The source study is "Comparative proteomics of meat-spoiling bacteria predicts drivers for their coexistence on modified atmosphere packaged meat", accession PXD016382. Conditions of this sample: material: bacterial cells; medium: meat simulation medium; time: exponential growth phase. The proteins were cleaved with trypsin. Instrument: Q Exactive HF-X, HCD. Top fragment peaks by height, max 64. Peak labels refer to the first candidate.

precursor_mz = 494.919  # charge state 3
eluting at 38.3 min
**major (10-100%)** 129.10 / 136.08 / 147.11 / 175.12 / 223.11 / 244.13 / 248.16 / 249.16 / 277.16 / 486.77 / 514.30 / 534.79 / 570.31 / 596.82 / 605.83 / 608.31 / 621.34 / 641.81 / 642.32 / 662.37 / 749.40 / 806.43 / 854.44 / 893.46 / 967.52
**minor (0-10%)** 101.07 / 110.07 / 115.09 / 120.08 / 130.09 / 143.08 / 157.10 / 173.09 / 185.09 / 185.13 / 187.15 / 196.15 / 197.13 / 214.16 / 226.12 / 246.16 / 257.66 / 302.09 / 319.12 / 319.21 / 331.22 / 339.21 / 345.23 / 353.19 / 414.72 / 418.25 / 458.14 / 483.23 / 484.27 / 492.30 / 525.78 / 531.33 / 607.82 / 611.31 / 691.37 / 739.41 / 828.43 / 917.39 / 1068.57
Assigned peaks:
- y1 +K, 147.11
- y2 +T, 248.16
- y6, 691.37
- y7 +H, 828.43
- y7(2+), 414.72
- y1-18, 129.10
- y1-17, 130.09
- y10-18(2+), 607.82
- y10-17(2+), 608.31
- a2, 223.11
- imm. Q, 101.07
- imm. H, 110.07
- imm. Y, 136.08
Peptide: SYQYIHLENSTK [strong]
Monoisotopic mass: 1481.7151 Da; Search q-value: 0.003; Source protein: tRNA(Ile)-lysidine synthase (tilS, A0AB35G1N2); Measured neutral mass: 1481.735 Da; Order not fixed by the main ion series: S1-I5, L7-S10
Looks chimeric with: QLQEFVAR [z=2] - y1 175.12, y2 246.16, y3 345.23, y4 492.30, y5 621.34, y6 749.40